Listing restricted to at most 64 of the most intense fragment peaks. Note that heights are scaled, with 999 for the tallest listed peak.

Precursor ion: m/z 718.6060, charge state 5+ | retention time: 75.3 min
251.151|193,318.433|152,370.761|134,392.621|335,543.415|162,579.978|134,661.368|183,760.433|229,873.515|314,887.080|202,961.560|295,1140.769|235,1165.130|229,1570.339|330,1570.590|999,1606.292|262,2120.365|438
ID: LHPDVVVIYEQLPLDRQVAISNKAIELLTSSK, probability 0.60
Labelled peaks:
b8	873.515
y9	961.560
b7	760.433
b2	251.151
b6	661.368

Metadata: The sample was prepared from Schistosoma mansoni. Sample conditions: material: esophageal fragment; time: adult, 45 days after mouse infection. Protein cleavage by trypsin.